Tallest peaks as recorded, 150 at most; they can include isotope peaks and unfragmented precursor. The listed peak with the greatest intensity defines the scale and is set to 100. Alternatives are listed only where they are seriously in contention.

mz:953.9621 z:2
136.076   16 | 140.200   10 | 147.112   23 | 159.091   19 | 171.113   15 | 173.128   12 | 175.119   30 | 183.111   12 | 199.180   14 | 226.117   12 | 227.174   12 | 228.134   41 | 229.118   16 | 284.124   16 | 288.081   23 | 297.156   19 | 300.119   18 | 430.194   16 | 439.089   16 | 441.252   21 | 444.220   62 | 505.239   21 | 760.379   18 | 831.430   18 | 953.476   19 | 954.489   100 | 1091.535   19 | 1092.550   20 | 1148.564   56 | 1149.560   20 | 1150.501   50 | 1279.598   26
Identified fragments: 147.112 -> y1 | 760.379 -> y7 | 831.430 -> y8 | 1091.535 -> y10 | 1148.564 -> y11 | 1279.598 -> y12 | 430.194 -> b5 | 284.124 -> b3-H2O | 228.134 -> int. VGA | 136.076 -> imm. Y | 1149.560 -> y11 iso1
Leading candidate: DSVGAVVMGPYADLQEGAK
Conf.: very likely
Mods: none; Monoisotopic mass: 1905.9142 Da; Backbone bonds with an ion: 7 of 18; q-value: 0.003

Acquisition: Digest: trypsin. Instrument of acquisition: Q Exactive.